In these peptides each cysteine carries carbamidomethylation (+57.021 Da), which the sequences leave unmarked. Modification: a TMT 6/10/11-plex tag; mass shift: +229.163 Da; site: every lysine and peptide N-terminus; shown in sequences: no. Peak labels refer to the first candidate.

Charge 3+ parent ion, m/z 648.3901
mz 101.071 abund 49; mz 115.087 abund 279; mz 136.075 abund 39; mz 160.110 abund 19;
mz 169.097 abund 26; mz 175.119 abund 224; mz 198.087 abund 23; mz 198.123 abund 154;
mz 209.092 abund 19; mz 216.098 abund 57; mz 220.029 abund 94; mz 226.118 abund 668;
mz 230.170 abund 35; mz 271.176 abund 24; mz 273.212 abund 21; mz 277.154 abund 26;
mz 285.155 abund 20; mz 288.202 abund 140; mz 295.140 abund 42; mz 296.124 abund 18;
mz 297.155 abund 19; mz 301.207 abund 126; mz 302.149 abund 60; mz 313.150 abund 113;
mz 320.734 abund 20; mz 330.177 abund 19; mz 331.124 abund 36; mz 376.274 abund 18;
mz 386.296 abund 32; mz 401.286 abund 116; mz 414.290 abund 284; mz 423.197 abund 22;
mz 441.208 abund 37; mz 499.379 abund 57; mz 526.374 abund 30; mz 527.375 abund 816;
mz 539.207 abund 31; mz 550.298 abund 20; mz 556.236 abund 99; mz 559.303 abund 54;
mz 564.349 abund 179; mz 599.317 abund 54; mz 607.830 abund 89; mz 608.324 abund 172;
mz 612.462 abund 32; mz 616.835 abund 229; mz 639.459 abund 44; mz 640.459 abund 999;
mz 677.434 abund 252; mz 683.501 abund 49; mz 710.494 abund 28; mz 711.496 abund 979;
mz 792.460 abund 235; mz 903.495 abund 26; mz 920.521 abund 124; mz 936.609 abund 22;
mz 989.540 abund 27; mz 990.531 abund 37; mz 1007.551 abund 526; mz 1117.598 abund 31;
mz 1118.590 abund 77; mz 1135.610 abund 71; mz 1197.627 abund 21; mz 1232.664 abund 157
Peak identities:
- 175.119: y(1)
- 288.202: y(2)
- 401.286: y(3)
- 564.349: y(4)
- 677.434: y(5)
- 792.460: y(6)
- 920.521: y(7)
- 1007.551: y(8)
- 1135.610: y(9)
- 1232.664: y(10)
- 616.835: y(10)^2
- 301.207: b(1)
- 414.290: b(2)
- 527.375: b(3)
- 640.459: b(4)
- 711.496: b(5)
- 936.609: b(7)
- 271.176: y(2)-17
- 903.495: y(7)-17
- 989.540: y(8)-18
- 990.531: y(8)-17
- 1117.598: y(9)-18
- 1118.590: y(9)-17
- 559.303: y(9)-18^2
- 607.830: y(10)-18^2
- 608.324: y(10)-17^2
- 273.212: a(1)
- 386.296: a(2)
- 499.379: a(3)
- 612.462: a(4)
- 683.501: a(5)
- 169.097: int(AP)
- 198.087: int(QS-18)
- 198.123: int(PQ-28)
- 216.098: int(QS)
- 226.118: int(PQ)
- 277.154: int(LY)
- 295.140: int(PQS-18)
- 297.155: int(APQ)
- 313.150: int(PQS)
- 331.124: int(SQD)
- 441.208: int(PQSQ)
- 556.236: int(PQSQD)
- 101.071: imm Q
- 136.075: imm Y
- 230.170: cleaved tag
Plausible peptides:
1) ALLLAPQSQDLYILR | very strong, 99%
Mods: only the fixed ones
Chemical formula: C87[13C]4H152N21[15N]O24
Theoretical neutral mass: 1942.1454 Da
Explained intensity: 90%
Cleavages seen: 14 of 14
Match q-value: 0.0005
From protein: Tetratricopeptide repeat protein (DQK91_09365, A0A6P1ZHP8)
Protein positions: 195-209
Protein's organism: Oceanidesulfovibrio marinus
Precursor neutral mass: 1942.148 Da
Stretches of unproven order: none

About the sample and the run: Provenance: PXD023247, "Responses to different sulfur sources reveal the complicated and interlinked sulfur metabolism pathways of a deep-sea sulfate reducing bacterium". The analysed material came from Oceanidesulfovibrio marinus. The sample: run type: fraction series; strain: CS1; material: cells. Digestion protease: trypsin. Acquisition: HCD on Q Exactive Plus.